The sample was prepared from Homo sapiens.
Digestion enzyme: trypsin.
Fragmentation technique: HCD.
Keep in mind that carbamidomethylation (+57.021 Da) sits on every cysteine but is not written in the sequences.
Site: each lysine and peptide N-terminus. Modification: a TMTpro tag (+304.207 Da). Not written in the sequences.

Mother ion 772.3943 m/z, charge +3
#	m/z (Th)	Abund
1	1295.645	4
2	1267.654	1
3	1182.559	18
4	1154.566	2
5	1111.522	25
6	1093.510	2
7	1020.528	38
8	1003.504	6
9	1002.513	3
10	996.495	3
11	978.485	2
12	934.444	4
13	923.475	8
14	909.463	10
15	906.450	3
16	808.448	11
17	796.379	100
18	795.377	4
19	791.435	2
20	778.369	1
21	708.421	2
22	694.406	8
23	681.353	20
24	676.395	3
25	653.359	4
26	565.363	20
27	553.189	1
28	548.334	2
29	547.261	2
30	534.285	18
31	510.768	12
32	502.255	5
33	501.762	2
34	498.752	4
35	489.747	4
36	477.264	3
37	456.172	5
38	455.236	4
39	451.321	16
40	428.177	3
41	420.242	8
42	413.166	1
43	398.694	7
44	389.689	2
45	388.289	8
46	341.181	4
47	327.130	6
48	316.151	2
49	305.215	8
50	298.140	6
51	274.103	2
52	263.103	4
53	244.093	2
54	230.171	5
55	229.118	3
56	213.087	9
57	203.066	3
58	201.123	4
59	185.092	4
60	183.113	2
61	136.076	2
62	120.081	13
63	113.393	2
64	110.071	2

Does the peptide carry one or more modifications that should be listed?
No modification to report.

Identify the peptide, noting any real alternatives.
DGGFDLSDALPDNENK
Estimated confidence: 99%

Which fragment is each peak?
{"120.08": "Imm-F", "183.11": "int. LS-H2O", "185.09": "int. PD-CO", "201.12": "int. LS", "203.07": "int. SD", "213.09": "int. PD", "229.12": "int. DL", "244.09": "int. NE", "263.10": "int. FD", "274.10": "int. SDA", "298.14": "int. DLS-H2O", "305.22": "intact tag", "316.15": "int. DLS", "327.13": "int. PDN", "420.24": "b(1)", "451.32": "y(1)", "456.17": "int. PDNE", "477.26": "b(2)", "501.76": "y(6)-H2O^2+", "502.26": "y(6)-NH3^2+", "510.77": "y(6)^2+", "534.29": "b(3)", "548.33": "y(2)-NH3", "565.36": "y(2)", "653.36": "a(4)", "676.40": "y(3)-H2O", "681.35": "b(4)", "694.41": "y(3)", "778.37": "b(5)-H2O", "796.38": "b(5)", "808.45": "y(4)", "906.45": "y(5)-NH3", "909.46": "b(6)", "923.48": "y(5)", "978.49": "b(7)-H2O", "996.50": "b(7)", "1002.51": "y(6)-H2O", "1003.50": "y(6)-NH3", "1020.53": "y(6)", "1093.51": "b(8)-H2O", "1111.52": "b(8)", "1154.57": "a(9)", "1182.56": "b(9)", "1267.65": "a(10)", "1295.65": "b(10)"}

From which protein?
CD99 antigen (CD99, P14209), residues 23 to 38.

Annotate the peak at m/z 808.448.
Ion y(4) is the peak at m/z 808.448: the last 4 residues (NENK), charge 1+.

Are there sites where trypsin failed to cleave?
Count: 0.

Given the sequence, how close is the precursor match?
Calculated m/z 772.3931 implies an error of +1.6 ppm.